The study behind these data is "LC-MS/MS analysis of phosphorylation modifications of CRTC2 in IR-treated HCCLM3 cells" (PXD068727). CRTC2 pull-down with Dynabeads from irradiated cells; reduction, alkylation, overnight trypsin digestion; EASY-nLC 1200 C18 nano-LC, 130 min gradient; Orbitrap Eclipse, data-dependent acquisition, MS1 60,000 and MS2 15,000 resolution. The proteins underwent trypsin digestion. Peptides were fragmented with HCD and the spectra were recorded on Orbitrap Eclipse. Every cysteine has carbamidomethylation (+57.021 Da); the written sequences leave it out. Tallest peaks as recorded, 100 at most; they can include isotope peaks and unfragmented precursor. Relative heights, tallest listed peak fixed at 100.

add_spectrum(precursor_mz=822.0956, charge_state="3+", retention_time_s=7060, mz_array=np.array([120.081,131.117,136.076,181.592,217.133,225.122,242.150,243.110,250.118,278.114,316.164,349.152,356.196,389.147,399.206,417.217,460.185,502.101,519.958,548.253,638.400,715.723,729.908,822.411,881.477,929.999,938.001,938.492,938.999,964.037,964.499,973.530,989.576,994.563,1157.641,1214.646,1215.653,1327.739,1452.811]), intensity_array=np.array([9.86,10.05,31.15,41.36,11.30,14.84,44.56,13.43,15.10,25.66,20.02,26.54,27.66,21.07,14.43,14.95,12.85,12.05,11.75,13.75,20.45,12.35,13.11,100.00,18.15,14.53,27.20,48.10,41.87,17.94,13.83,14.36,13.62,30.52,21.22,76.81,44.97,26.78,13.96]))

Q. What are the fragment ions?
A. 120.081 imm F, 136.076 imm Y, 225.122 b2-NH3, 242.150 b2, 243.110 int QN, 250.118 int NY-CO, 278.114 int NY, 316.164 int PAF, 349.152 int NYA, 356.196 b3, 417.217 int PAFT, 548.253 int PAFTM, 638.400 y5, 729.908 y12++, 881.477 y7, 938.001 y16++, 964.499 y17-H2O++, 973.530 y17++, 994.563 y8, 1157.641 y9, 1214.646 y10, 1215.653 y10 13C, 1327.739 y11

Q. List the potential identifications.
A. IQNYAPAFTMLGYLNEHLQLK
ID confidence: near certain